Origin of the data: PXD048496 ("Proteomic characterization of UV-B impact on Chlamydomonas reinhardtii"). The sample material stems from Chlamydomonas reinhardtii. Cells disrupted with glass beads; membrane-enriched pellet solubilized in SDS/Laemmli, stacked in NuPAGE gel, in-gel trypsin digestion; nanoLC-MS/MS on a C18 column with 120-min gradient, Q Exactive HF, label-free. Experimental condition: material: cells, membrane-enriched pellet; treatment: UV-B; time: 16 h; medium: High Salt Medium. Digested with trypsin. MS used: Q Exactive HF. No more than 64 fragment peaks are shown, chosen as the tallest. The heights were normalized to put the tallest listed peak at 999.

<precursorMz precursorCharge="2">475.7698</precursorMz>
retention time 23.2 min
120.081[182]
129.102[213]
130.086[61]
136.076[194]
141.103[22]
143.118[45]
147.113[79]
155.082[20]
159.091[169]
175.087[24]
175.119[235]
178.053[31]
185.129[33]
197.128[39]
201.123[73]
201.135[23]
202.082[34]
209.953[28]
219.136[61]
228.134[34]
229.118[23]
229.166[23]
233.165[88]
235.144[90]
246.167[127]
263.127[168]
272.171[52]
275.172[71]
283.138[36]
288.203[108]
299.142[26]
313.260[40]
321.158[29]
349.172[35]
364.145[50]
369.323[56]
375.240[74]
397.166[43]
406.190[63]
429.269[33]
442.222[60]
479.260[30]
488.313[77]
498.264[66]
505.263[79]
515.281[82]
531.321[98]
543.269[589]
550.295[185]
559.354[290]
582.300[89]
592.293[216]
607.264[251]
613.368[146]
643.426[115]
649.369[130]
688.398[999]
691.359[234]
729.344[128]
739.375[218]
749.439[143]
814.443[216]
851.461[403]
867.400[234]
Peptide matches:
1. VYEALLSR	very strong
Mods: none; Theoretical neutral mass: 949.5233 Da; Mass error: +1.9 ppm; Matched intensity: 30%; Backbone bonds with an ion: 6 of 7; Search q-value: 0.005; From protein: Uncharacterized protein (CHLRE_09g394350v5, A0A2K3DDA3); Residues: 1649-1656; Residues whose order the peaks leave open: L6-S7
Fragment ions:
- Y immonium, 136.076
- y1, 175.119
- a2, 235.144
- y3, 375.240
- y4, 488.313
- y5, 559.354
- y6, 688.398
- y7, 851.461